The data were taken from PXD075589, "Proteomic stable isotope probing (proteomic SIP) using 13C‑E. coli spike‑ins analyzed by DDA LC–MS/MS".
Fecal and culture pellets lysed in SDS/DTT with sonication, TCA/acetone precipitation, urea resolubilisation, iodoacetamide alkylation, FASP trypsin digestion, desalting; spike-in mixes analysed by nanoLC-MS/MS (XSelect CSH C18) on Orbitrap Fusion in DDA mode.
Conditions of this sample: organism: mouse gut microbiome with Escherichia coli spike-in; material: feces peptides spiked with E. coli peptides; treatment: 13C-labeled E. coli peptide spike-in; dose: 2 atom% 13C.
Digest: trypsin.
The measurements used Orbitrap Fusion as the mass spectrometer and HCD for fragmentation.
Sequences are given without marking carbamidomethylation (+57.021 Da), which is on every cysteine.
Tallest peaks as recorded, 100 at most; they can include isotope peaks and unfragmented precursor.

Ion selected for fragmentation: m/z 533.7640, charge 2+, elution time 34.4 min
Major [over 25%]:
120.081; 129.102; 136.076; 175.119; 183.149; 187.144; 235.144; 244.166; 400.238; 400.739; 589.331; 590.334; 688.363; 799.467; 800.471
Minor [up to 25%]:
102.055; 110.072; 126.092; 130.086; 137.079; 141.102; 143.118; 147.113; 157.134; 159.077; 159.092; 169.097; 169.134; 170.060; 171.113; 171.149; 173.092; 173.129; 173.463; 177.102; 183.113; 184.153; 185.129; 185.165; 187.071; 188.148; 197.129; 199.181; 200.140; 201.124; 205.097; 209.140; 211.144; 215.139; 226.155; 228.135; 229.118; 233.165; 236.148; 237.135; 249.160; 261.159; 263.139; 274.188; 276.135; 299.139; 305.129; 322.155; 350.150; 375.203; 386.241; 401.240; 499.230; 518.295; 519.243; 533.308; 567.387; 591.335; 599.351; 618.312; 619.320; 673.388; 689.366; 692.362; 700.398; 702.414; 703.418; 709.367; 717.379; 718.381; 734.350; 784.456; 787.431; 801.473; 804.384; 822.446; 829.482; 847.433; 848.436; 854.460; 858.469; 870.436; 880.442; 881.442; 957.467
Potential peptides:
  WYVVDAEGK 90%
PTMs: none
Elemental formula: C50H71N11O15
Calculated monoisotopic mass: 1065.5131 Da
Mass error: +0.3 ppm
Matched intensity: 19%
Bond coverage: 6 of 8
Measured neutral mass: 1065.513 Da
Interpreted peaks:
immonium Y 136.08
y1-H2O+ 129.10
y7+ 717.38
y1+ 147.11
immonium W 159.09
a2+ 322.16
y6+ 618.31
y1-NH3+ 130.09
y8+ 880.44
immonium Y isotope 137.08
b6+ 734.35
y7+ isotope 718.38
y6+ isotope 619.32
y8+ isotope 881.44
b2+ 350.15
immonium E 102.06
y5+ 519.24